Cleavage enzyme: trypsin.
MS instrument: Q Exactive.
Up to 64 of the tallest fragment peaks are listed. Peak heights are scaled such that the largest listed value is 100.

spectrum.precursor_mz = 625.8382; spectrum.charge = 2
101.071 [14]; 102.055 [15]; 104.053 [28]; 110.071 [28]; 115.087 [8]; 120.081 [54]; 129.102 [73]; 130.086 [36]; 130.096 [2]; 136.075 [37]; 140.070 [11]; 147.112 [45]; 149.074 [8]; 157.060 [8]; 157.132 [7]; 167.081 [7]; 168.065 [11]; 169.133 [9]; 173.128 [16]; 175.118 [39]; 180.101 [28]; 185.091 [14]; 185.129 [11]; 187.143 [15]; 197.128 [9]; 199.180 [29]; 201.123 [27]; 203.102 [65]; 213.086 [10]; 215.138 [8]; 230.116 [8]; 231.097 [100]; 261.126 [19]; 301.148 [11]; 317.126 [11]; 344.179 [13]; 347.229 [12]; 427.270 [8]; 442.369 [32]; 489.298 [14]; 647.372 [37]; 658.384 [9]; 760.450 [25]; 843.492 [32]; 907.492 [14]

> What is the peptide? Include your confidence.
TEIM[Oxidation]LSAAASLK
Probability correct: 0.99

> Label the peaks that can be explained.
b2 231.097 | y1-H2O 129.102 | a2 203.102 | y1 147.112 | y7 647.372 | y1-NH3 130.086 | y9-CH4SO 843.492 | M immonium 104.053 | y8 760.450 | E immonium 102.055 | y9 907.492 | y5 489.298 | b3 344.179 | y3 347.229 | SAAA internal 301.148 | b2-H2O 213.086